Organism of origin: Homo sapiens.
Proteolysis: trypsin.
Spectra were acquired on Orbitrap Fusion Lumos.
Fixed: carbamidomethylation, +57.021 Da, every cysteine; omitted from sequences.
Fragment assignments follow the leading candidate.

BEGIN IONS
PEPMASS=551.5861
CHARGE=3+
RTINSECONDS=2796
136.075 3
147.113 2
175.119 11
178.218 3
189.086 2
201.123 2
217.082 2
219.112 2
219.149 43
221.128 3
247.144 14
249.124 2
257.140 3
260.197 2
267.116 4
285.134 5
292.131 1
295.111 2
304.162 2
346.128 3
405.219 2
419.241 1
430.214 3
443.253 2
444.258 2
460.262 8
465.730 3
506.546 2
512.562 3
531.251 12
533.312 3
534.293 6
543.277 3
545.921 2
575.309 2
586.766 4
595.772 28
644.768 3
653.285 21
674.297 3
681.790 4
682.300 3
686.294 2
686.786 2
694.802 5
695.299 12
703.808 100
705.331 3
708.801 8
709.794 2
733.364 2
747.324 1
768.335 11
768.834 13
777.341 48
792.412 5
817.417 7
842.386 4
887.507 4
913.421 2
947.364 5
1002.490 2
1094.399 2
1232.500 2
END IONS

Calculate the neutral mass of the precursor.
That works out to 1651.736 Da: (m/z − 1.00728) × 3.

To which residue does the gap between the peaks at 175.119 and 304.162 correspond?
Observed difference: 129.043. Matching residue: glutamate (E). Residue mass: 129.043.

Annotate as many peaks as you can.
m/z 175.12: y1 +R
m/z 304.16: y2 +E
m/z 460.26: y3 +R
m/z 430.21: y6 2+ +HFD
m/z 465.73: y7 2+ +A
m/z 531.25: y8 2+ +M
m/z 595.77: y9 2+ +E
m/z 653.29: y10 2+ +D
m/z 703.81: y11 2+ +T
m/z 777.34: y12 2+ +F
m/z 247.14: b2 +VF
m/z 705.33: y5-NH3
m/z 842.39: y6-NH3
m/z 913.42: y7-NH3
m/z 586.77: y9-H2O 2+
m/z 644.77: y10-NH3 2+
m/z 694.80: y11-H2O 2+
m/z 695.30: y11-NH3 2+
m/z 768.34: y12-H2O 2+
m/z 768.83: y12-NH3 2+
m/z 219.15: a2
m/z 189.09: internal-TD-CO
m/z 217.08: internal-TD
m/z 221.13: internal-FT-CO
m/z 249.12: internal-FT
m/z 257.14: internal-HF-CO
m/z 285.13: internal-HF

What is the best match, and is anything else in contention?
VFTDEMAHFDRER (very strong, 99%)

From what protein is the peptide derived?
Catalase (CAT, P04040), residues 56 to 68 (not unique: other genes encoding it, 1).

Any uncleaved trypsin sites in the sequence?
Missed after R11; count 1.